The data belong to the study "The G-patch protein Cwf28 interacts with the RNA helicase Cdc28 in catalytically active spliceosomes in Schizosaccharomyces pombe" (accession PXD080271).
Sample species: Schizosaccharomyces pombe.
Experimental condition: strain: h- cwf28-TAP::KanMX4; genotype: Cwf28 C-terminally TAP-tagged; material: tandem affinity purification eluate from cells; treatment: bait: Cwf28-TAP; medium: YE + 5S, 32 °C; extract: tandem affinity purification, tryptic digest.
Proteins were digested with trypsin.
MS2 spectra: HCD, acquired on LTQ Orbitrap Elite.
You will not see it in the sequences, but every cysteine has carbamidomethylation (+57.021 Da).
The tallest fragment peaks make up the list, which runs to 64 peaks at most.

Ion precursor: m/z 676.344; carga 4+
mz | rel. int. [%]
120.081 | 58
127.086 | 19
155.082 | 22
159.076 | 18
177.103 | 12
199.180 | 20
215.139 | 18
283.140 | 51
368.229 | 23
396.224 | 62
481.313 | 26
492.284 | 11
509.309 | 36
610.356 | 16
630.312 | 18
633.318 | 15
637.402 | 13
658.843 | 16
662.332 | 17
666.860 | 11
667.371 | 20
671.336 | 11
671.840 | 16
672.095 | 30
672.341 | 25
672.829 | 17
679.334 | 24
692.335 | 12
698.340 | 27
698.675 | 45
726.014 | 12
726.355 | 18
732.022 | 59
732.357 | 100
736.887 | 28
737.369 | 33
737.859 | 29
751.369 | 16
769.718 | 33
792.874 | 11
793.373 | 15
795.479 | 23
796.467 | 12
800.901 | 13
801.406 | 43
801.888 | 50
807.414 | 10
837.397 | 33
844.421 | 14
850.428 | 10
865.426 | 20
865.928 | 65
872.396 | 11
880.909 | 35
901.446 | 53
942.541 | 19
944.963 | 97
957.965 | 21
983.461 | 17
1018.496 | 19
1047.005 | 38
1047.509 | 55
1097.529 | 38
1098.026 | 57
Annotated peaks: no assignments
Best hit: no peptide assigned
Measured neutral mass: 2701.347 Da